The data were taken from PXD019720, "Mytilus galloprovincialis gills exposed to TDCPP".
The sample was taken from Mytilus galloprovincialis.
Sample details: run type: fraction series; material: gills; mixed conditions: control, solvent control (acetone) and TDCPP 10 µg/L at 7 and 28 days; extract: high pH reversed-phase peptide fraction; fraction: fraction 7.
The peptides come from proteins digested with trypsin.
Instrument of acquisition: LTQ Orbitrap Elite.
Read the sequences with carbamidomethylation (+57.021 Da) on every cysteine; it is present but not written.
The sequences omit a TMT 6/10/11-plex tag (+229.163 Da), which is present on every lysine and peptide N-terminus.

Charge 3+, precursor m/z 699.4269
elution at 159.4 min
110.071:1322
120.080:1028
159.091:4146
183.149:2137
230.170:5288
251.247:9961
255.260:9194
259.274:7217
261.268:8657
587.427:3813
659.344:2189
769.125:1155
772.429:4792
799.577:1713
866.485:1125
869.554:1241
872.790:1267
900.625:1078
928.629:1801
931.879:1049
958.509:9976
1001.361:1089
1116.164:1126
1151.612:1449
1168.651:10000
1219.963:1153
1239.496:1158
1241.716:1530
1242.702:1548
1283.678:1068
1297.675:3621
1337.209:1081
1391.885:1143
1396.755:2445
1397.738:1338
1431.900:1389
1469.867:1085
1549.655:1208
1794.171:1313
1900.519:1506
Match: KIVEPIWLQELNR (very strong, 99%)
Calculated monoisotopic mass: 2095.2559 Da
Precursor error: +1.4 ppm
Bonds covered: 7 of 12
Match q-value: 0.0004
Protein match: VWFA domain-containing protein (MGAL_10B006586, A0A8B6GEK1)
Protein positions: 1069-1081
Organism: Mytilus galloprovincialis
Measured neutral mass: 2095.259 Da
Residues the ladder does not order: P5-I6, Q9-R13
Assigned peaks: y9 = 1168.65, y7 = 958.51, intact tag = 230.17, y6 = 772.43, imm(W) = 159.09, b1 = 587.43, y10 = 1297.68, y11 = 1396.76, y5 = 659.34, b4 = 928.63, b3 = 799.58, y9-NH3 = 1151.61, a4 = 900.63